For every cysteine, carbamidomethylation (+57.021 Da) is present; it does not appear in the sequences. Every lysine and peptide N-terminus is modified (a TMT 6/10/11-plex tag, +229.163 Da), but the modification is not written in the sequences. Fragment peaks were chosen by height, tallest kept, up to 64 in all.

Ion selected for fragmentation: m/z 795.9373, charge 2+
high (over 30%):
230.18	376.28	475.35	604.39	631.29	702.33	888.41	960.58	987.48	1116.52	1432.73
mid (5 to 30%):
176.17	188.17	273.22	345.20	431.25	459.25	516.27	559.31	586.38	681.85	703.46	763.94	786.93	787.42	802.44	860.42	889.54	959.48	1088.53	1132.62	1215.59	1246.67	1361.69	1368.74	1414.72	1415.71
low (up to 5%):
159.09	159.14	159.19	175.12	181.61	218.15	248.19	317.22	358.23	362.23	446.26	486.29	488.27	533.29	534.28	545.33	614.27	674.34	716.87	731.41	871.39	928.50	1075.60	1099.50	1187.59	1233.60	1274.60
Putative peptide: DNGDAWVEVK
Estimated confidence: 0.99
Modifications: only the fixed ones
Formula: C65[13C]8H113N15[15N]2O22
Monoisotopic mass: 1589.8455 Da
Precursor error: +9.1 ppm
Bond coverage: 9 of 9
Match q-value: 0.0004
Organism: Escherichia coli
Precursor neutral mass: 1589.860 Da
Order not shown by the fragments: none
Ions assigned: 631.29 b4; 376.28 y1; 888.41 b6; 1116.52 b8; 702.33 b5; 475.35 y2; 960.58 y6; 604.39 y3; 987.48 b7; 345.20 b1; 703.46 y4; 787.42 p-NH3^2; 860.42 a6; 1215.59 b9; 889.54 y5; 786.93 p-H2O^2; 1246.67 y9; 459.25 b2; 1132.62 y8; 1088.53 a8; 516.27 b3; 959.48 a7; 431.25 a2; 586.38 y3-H2O; 159.09 immonium W; 614.27 b4-NH3; 674.34 a5; 1075.60 y7; 871.39 b6-NH3; 1099.50 b8-NH3; 1187.59 a9; 488.27 a3

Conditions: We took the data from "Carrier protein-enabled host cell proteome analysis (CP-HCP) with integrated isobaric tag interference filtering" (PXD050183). Sampled organism(s): Escherichia coli. Recorded for this sample: strain: DH5-alpha; material: cell lysate digest; medium: LB broth. Digested with trypsin. Tandem mass spectra were obtained on Orbitrap Fusion by means of HCD fragmentation.